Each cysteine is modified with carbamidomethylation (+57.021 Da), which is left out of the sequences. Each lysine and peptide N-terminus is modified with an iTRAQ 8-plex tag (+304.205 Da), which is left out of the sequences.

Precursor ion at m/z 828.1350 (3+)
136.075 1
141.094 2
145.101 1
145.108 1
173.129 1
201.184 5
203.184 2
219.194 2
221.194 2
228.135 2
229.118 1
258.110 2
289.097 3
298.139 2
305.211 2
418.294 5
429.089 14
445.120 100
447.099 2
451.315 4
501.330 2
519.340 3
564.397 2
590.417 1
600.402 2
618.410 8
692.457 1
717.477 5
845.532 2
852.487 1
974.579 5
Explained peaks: internal-CGA = 289.097; whole tag = 305.211; b1 = 418.294; y1 = 451.315; b2-H2O = 501.330; b2 = 519.340; y2 = 564.397; a3 = 590.417; b3-H2O = 600.402; b3 = 618.410; y4 = 692.457; b4 = 717.477; b5 = 845.532; y5 = 852.487; b6 = 974.579
Candidate sequences:
* ITVVQEVDTVEICGALK: very high
Formula: C95[13C]14H188N26[15N]2O34S | Calculated mass: 2481.3974 Da | Intensity explained: 25% | Bond coverage: 10 of 16 | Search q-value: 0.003 | Protein: Glycerol-3-phosphate dehydrogenase [NAD(+)], cytoplasmic (Gpd1, O35077) | Protein positions: 188-204 | Observed mass: 2481.383 Da

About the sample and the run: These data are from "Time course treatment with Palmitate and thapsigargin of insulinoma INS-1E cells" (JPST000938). The sample derives from Rattus rattus. Proteolysis was carried out with trypsin. Run on LTQ Orbitrap Velos, fragmented with HCD.